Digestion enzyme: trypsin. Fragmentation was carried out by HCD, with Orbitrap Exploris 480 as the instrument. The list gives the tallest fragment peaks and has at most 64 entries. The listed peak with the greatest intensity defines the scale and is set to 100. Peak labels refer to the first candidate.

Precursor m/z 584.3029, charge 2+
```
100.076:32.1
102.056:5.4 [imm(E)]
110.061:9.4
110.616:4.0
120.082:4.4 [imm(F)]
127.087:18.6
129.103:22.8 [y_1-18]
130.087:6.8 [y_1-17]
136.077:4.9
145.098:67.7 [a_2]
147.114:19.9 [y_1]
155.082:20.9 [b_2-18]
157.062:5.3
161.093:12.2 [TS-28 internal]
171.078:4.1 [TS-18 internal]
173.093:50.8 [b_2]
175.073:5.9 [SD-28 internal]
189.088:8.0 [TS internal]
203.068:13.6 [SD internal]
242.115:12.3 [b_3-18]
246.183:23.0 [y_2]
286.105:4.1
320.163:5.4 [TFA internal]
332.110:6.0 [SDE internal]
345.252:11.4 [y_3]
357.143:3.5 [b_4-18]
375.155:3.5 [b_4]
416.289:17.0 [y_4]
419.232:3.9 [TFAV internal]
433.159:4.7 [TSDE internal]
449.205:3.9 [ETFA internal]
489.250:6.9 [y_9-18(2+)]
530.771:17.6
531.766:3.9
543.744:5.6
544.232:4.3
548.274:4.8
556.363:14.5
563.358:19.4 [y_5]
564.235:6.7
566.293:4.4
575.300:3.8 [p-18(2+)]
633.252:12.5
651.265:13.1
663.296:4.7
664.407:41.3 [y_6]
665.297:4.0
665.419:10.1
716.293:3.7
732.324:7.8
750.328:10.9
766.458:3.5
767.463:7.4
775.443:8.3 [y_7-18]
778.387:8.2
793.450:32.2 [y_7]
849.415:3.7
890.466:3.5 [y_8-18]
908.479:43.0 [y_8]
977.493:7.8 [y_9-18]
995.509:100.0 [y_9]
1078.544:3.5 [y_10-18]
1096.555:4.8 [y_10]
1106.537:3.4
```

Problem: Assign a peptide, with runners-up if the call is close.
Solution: ATSDETFAVVK [0.99]

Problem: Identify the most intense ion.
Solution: At m/z 995.509 the ion is y_9, which denotes the last 9 residues (SDETFAVVK), charge 1+.